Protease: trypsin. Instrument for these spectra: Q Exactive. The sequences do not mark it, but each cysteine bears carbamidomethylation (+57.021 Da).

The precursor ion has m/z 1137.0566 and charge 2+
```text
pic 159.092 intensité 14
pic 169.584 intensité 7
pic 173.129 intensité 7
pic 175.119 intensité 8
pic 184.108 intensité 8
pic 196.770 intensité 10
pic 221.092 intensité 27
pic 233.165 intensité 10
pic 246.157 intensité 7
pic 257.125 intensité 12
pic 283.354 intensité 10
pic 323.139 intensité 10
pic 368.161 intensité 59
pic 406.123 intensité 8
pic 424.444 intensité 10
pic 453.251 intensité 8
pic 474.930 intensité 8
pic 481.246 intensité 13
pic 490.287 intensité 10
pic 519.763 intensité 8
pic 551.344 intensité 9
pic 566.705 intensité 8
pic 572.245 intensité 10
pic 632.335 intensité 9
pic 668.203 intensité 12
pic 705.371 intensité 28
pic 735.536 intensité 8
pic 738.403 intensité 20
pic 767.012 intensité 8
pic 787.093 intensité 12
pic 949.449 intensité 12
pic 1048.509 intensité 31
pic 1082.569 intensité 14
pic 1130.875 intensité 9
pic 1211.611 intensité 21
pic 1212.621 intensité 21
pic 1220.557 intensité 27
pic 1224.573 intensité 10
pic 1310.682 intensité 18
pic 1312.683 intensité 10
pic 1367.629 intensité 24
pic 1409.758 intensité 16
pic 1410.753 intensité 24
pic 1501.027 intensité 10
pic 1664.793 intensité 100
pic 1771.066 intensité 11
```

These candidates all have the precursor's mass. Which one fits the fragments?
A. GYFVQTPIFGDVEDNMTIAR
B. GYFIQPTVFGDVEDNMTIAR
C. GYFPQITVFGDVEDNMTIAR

The peptide is GYFIQPTVFGDVEDNMTIAR (B).

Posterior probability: 90%
Assigned peaks: 175.12 is y1, 246.16 is y2, 705.37 is y6, 949.45 is y8, 1048.51 is y9, 1220.56 is y11, 1367.63 is y12, 1664.79 is y15, 221.09 is b2, 368.16 is b3, 481.25 is b4, 453.25 is a4